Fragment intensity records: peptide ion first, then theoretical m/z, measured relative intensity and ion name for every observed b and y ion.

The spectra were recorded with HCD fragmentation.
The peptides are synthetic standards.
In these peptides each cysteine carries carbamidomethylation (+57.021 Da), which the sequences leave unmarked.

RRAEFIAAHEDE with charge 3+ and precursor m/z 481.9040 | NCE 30
148.060 24 y1
257.148 5 b4 2+
263.087 12 y2
330.682 3 b5 2+
387.224 5 b6 2+
392.130 3 y3
422.743 16 b7 2+
458.262 100 b8 2+
513.289 14 b4
526.791 59 b9 2+
529.189 5 y4
591.312 12 b10 2+
648.826 7 b11 2+
671.263 5 y6
915.516 8 b8

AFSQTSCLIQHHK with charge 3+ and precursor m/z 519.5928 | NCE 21
219.113 16 b2
306.145 2 b3
511.764 3 y8 2+
562.287 8 y9 2+
626.317 7 y10 2+
669.833 100 y11 2+
743.367 5 y12 2+

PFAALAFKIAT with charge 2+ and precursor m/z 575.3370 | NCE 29
120.066 81 y1
245.128 89 b2
316.166 92 b3
387.203 100 b4
480.289 42 b9 2+
500.287 32 b5
571.324 56 b6
579.350 33 y5
650.387 53 y6
718.392 45 b7
763.471 37 y7
834.508 31 y8
905.545 34 y9

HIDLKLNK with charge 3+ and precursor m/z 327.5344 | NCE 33
147.113 48 y1
240.134 3 b4 2+
251.150 60 b2
251.671 4 y4 2+
261.156 73 y2
304.182 23 b5 2+
308.213 5 y5 2+
360.724 5 b6 2+
366.177 100 b3
374.240 60 y3
479.261 17 b4
502.335 36 y4
607.356 5 b5
615.419 3 y5